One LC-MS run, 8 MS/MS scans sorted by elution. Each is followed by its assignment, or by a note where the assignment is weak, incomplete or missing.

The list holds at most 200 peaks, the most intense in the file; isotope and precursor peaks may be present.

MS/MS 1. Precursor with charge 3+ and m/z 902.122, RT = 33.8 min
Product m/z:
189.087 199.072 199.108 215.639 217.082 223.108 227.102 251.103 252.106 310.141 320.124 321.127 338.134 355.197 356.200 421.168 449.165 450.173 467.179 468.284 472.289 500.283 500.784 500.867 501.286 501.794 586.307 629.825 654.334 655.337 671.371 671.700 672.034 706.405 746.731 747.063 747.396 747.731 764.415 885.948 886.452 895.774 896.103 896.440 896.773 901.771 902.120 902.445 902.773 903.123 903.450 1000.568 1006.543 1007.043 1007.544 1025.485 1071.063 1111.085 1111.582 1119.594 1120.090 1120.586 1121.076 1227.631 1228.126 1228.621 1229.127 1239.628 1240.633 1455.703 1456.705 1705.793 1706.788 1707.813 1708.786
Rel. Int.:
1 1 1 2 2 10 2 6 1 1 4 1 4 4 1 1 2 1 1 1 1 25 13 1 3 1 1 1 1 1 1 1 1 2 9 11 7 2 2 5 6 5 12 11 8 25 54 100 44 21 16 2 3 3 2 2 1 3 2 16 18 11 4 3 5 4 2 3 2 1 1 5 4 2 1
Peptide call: SYSEPEKINEVGLSGDHRPHPTVR
Confidence: firm
Protein: Protein Shroom2 (Shroom2, A2ALU4) | Residues whose order the peaks leave open: S1-Y2, K7-I8, N9-E10, V11-L13, G15-D16, H17-R18, P19-H20, P21-R24
What each peak is: y4 = 472.289, y6 = 706.405, y8(2+) = 500.283, y10(2+) = 586.307, y11(2+) = 629.825, y14(2+) = 764.415, y16(2+) = 885.948, y18(2+) = 1006.543, y19(2+) = 1071.063, y20(2+) = 1119.594, y22(2+) = 1227.631, b2 = 251.103, b3 = 338.134, b4 = 467.179, b16 = 1705.793, y20-17(2+) = 1111.085, b3-18 = 320.124, b4-18 = 449.165, a2 = 223.108, a3 = 310.141, precursor(3+) = 902.120, int(SE-28) = 189.087, int(SE-18) = 199.072, int(PT) = 199.108, int(SE) = 217.082, int(EP) = 227.102, int(PEK) = 355.197, int(PEKI) = 468.284, b2 iso1 = 252.106, b3-18 iso1 = 321.127, int(PEK) iso1 = 356.200, y8(2+) iso1 = 500.784, y8(2+) iso2 = 501.286, y16(2+) iso1 = 886.452, y18(2+) iso1 = 1007.043, y18(2+) iso2 = 1007.544, y20-17(2+) iso1 = 1111.582, y20(2+) iso1 = 1120.090, y20(2+) iso2 = 1120.586, y22(2+) iso1 = 1228.126, y22(2+) iso2 = 1228.621, y22(2+) iso3 = 1229.127, b16 iso1 = 1706.788

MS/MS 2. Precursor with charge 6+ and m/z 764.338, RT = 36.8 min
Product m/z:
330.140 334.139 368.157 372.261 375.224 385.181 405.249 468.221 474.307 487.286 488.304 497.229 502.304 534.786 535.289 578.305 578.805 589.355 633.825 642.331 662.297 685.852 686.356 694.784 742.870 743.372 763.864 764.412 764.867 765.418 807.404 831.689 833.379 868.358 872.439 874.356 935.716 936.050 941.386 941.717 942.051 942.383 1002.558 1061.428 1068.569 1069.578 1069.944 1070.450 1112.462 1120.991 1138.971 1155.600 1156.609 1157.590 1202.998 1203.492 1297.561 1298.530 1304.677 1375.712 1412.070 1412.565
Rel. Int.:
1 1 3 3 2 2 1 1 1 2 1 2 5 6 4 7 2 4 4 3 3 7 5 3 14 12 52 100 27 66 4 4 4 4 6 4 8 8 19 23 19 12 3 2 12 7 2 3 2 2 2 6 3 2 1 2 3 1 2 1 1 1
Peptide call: GEFEHSETREGETQSGTFEHESQSDFQNSQSPVQEQDKPK
Confidence: good
Protein: RNA binding motif protein 6 (Rbm6, S4R1W5) | Residues whose order the peaks leave open: G1-F3, E4-E12, T13-E19, H20-E21, S22-D25, F26-Q27, P32-V33, Q34-Q36, K38-K40
What each peak is: y3 = 372.261, y4 = 487.286, y7 = 872.439, y9 = 1068.569, y9(2+) = 534.786, y10 = 1155.600, y10(2+) = 578.305, y11(2+) = 642.331, y12(2+) = 685.852, y13(2+) = 742.870, b3 = 334.139, b12(2+) = 694.784, b19(2+) = 1069.944, b21(2+) = 1202.998, b25(3+) = 941.386, y11-17(2+) = 633.825, b19-17(2+) = 1061.428, int(QNS) = 330.140, y9(2+) iso1 = 535.289, y10(2+) iso1 = 578.805, y12(2+) iso1 = 686.356, y13(2+) iso1 = 743.372, b25(3+) iso1 = 941.717, b25(3+) iso2 = 942.051, b25(3+) iso3 = 942.383, y9 iso1 = 1069.578, b19(2+) iso1 = 1070.450, y10 iso1 = 1156.609, b21(2+) iso1 = 1203.492

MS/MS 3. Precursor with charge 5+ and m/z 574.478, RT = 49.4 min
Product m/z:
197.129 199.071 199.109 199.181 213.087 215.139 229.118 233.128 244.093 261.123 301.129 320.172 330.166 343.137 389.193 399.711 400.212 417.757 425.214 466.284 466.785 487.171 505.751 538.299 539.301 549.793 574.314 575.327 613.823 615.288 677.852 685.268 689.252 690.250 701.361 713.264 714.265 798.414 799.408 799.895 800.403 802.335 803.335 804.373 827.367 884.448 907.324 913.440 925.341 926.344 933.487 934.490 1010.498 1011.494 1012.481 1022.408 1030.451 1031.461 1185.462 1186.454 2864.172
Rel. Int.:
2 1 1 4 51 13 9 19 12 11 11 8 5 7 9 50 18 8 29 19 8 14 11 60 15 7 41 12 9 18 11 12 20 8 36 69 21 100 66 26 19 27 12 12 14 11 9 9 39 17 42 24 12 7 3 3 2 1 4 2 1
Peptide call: YHSADDILDAGLDQQQRPQYIHER
Confidence: good
Protein: Protein Shroom2 (Shroom2, A2ALU4) | Residues whose order the peaks leave open: Y1-H2, S3-D6, L8-D9, G11-Q14, R17-P18, Q19-R24
What each peak is: y8(2+) = 549.793, y9(2+) = 613.823, y10(2+) = 677.852, y14(2+) = 884.448, b2 = 301.129, b6 = 689.252, b7 = 802.335, b9 = 1030.451, b18(2+) = 1012.481, b6 iso1 = 690.250, b7 iso1 = 803.335, b9 iso1 = 1031.461

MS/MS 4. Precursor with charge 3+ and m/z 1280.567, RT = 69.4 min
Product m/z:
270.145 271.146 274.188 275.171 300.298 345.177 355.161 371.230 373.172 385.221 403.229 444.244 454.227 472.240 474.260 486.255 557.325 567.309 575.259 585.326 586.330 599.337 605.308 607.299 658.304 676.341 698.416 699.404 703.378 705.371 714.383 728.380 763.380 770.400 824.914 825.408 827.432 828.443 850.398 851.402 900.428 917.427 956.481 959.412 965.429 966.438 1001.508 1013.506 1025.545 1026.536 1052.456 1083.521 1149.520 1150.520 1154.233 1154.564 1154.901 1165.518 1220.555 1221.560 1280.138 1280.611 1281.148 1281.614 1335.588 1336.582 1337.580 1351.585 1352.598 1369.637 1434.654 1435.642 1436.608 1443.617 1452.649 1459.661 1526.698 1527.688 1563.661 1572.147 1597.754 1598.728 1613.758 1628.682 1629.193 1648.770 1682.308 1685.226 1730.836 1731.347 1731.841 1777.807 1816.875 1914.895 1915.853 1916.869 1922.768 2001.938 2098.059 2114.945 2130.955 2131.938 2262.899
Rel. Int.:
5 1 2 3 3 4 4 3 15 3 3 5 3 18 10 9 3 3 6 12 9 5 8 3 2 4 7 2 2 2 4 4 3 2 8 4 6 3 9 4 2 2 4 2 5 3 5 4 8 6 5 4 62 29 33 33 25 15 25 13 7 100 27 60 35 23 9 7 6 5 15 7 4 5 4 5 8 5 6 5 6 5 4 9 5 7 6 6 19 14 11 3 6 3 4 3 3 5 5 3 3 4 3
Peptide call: VDTGVILEEGELKDDGEDSEM(+15.99)QVDAPSDSSAMAQQK
Confidence: firm
Protein: Cleavage and polyadenylation specificity factor subunit 2 (Cpsf2, O35218) | Residues whose order the peaks leave open: V1-G4, E11-D15, G16-E17, M21-Q22, Q35-K36
What each peak is: y2 = 275.171, y3 = 403.229, y4 = 474.260, y5 = 605.308, y6 = 676.341, y7 = 763.380, y8 = 850.398, y9 = 965.429, y10 = 1052.456, y11 = 1149.520, y11(2+) = 575.259, y12 = 1220.555, y13 = 1335.588, y14 = 1434.654, b4 = 373.172, b5 = 472.240, b6 = 585.326, b7 = 698.416, b9 = 956.481, b10 = 1013.506, b15 = 1613.758, b17(2+) = 900.428, b18 = 1914.895, b19 = 2001.938, b20 = 2130.955, y3-18 = 385.221, b4-18 = 355.161, b5-18 = 454.227, b6-18 = 567.309, a4 = 345.177, a5 = 444.244, a6 = 557.325, int(ELK) = 371.230, int(ELKD) = 486.255, b6 iso1 = 586.330, y8 iso1 = 851.402, y9 iso1 = 966.438, y11 iso1 = 1150.520, y12 iso1 = 1221.560, y13 iso1 = 1336.582, y13 iso2 = 1337.580

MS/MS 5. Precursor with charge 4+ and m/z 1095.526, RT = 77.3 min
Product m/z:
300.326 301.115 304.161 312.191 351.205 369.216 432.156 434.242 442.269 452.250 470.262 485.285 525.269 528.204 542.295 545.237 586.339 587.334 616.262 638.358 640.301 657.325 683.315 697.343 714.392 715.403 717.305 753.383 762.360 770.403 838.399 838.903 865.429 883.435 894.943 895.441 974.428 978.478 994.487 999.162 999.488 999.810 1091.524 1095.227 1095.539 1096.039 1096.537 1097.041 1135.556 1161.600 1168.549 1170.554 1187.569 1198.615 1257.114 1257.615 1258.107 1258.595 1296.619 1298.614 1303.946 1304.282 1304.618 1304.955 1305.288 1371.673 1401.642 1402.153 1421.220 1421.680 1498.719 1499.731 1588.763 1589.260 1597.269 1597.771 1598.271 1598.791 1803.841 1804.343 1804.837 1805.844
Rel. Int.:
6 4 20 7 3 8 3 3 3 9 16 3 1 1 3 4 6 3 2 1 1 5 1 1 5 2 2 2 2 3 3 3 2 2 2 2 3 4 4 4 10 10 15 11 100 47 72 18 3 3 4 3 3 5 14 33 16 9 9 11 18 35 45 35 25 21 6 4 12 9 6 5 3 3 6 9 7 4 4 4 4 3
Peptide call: TPIGTPAMNMATPTPGHIMSMTPEQLQAWRWEREIDER
Confidence: good
Protein: Splicing factor 3B subunit 1 (Sf3b1, Q99NB9) | Residues whose order the peaks leave open: T1-I3, P6-A7, M8-N9, M10-T12, P13-H17, M19-P23, E24-D36, E37-R38
What each peak is: y2 = 304.161, y26(2+) = 1597.269, y33(3+) = 1303.946, b3 = 312.191, b4 = 369.216, b5 = 470.262, b7 = 638.358, b9 = 883.435, b17(2+) = 838.399, b18(2+) = 894.943, b23(2+) = 1168.549, y26-17(2+) = 1588.763, b4-18 = 351.205, b5-18 = 452.250, b9-18 = 865.429, a5 = 442.269, int(PAMNMA) = 616.262, b17(2+) iso1 = 838.903, b18(2+) iso1 = 895.441, y33(3+) iso1 = 1304.282, y33(3+) iso2 = 1304.618, y33(3+) iso3 = 1304.955, y26-17(2+) iso1 = 1589.260, y26(2+) iso1 = 1597.771, y26(2+) iso2 = 1598.271

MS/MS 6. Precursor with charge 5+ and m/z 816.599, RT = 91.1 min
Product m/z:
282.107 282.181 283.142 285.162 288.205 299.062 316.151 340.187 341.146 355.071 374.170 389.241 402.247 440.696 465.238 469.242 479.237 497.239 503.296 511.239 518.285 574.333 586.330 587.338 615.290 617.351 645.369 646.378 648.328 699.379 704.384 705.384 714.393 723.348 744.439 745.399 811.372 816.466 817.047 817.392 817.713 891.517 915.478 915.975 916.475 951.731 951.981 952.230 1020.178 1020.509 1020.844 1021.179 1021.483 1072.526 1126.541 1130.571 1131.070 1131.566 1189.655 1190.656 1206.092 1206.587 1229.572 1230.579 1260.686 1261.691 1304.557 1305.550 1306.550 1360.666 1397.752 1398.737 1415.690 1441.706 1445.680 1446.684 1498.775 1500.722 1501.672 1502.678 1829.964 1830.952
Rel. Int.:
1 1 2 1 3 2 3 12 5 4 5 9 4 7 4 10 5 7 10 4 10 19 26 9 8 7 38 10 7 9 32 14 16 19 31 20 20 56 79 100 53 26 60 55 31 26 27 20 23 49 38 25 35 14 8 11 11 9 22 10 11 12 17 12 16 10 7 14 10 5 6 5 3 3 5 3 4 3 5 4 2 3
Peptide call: M(+15.99)EPENKYLPELMAEKDSLDPSFTHAMQLLSVEIEK
Confidence: good
Protein: KH domain-containing, RNA-binding, signal transduction-associated protein 1 (Khdrbs1, Q60749) | Residues whose order the peaks leave open: M1-L8, P9-L11, M12-K15, D16-D19, P20-F22, M26-L29, I33-K35
What each peak is: y3 = 389.241, y4 = 518.285, y5 = 617.351, y6 = 704.384, y10 = 1189.655, y11 = 1260.686, y12 = 1397.752, y12(2+) = 699.379, y13 = 1498.775, y16 = 1829.964, y16(2+) = 915.478, y20(2+) = 1130.571, y27(3+) = 1020.178, b8 = 1021.483, b8(2+) = 511.239, b11 = 1360.666, b25(2+) = 1445.680, y10-18(2+) = 586.330, b10-18 = 1229.572, b10-18(2+) = 615.290, precursor(4+) = 1020.509, int(DSL) = 316.151, int(LPE) = 340.187, int(PEN) = 341.146, int(PENK) = 469.242, y6 iso1 = 705.384, y16(2+) iso1 = 915.975, y16(2+) iso2 = 916.475, y20(2+) iso1 = 1131.070, y20(2+) iso2 = 1131.566, y10 iso1 = 1190.656, b10-18 iso1 = 1230.579, y11 iso1 = 1261.691, y16 iso1 = 1830.952
Probably mixed in: SGTLNLKQDDPFELFVAATNIR [z=3] - y2 = 288.205, y3 = 402.247, y4 = 503.296, y5 = 574.333, y6 = 645.369, y7 = 744.439, b10 = 1072.526

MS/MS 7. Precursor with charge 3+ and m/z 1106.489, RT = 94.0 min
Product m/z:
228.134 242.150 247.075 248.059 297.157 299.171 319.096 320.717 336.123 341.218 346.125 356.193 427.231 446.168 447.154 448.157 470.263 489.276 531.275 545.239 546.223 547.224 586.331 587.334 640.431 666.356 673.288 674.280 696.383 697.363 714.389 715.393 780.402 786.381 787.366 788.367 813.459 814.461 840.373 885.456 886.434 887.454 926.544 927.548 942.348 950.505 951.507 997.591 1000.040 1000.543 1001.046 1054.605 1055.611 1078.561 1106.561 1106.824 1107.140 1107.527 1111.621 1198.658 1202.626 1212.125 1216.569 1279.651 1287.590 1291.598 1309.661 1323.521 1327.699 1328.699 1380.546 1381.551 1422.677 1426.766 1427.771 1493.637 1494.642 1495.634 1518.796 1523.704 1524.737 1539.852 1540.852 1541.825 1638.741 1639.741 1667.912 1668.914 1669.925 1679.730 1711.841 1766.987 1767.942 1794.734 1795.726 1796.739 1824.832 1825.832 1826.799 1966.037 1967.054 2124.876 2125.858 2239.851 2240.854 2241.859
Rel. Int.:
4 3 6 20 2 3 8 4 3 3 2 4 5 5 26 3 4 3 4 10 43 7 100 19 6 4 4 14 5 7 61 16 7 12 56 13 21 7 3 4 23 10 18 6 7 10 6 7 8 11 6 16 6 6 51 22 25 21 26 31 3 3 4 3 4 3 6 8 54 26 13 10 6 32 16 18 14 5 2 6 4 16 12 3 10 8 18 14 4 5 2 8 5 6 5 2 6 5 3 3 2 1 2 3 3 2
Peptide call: (-17.03)-QERWDEDSFFGLWDTNDDQGLNSEFKR
Confidence: good
Protein: YLP motif-containing protein 1 (Ylpm1, Q9R0I7) | Residues whose order the peaks leave open: Q1-D7, S8-F10, N16-D17, G20-L21, S23-R27
What each peak is: y5 = 666.356, y6 = 780.402, y8 = 950.505, y9 = 1078.561, y12 = 1422.677, y13 = 1523.704, y14 = 1638.741, y15 = 1824.832, b7 = 942.348, b10 = 1323.521, b11 = 1380.546, b12 = 1493.637, b13 = 1679.730, b13(2+) = 840.373, b14 = 1794.734, b17 = 2124.876, b18 = 2239.851, y9-17(2+) = 531.275, y11-17 = 1291.598, y8 iso1 = 951.507, b11 iso1 = 1381.551, b12 iso1 = 1494.642, b12 iso2 = 1495.634, y14 iso1 = 1639.741, b14 iso1 = 1795.726, b14 iso2 = 1796.739, y15 iso1 = 1825.832, b18 iso1 = 2240.854, b18 iso2 = 2241.859

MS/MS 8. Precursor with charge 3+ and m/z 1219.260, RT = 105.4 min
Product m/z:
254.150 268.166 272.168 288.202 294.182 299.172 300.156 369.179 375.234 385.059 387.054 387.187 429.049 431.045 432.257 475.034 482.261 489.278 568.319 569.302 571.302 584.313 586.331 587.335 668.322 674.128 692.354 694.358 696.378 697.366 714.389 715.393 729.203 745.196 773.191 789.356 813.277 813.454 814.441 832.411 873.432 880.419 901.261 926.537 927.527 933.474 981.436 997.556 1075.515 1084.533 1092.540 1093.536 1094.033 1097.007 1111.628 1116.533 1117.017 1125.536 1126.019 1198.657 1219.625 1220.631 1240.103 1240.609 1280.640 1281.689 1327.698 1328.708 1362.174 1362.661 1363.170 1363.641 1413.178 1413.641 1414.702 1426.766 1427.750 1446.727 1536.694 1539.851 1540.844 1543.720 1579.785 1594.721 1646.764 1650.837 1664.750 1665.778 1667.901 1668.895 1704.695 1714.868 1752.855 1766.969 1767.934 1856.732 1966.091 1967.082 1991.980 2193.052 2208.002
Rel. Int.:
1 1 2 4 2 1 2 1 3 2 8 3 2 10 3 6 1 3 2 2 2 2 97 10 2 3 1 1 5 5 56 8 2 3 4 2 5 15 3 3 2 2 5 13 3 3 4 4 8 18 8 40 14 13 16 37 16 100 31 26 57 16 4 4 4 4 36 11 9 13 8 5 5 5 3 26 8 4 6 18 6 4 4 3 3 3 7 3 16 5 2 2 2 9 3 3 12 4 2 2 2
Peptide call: SLADLANFTPFPDEWTVEDKVLFEQAFGFHGK
Confidence: tentative
What each peak is: y6 = 692.354, y11 = 1280.640, y21(2+) = 1240.103, y23(2+) = 1362.174, b4 = 387.187, b6 = 571.302, b8 = 832.411, b9 = 933.474, y19-17(2+) = 1125.536, b3-18 = 254.150, b4-18 = 369.179, b5-18 = 482.261, b7-17 = 668.322, y21(2+) iso1 = 1240.609

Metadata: Sample organism: Mus musculus. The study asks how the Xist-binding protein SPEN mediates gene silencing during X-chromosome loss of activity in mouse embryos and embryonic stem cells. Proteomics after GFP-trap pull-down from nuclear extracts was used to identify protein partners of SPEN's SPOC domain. Digestion of the proteins employed trypsin. Acquired on Q Exactive HF-X with HCD.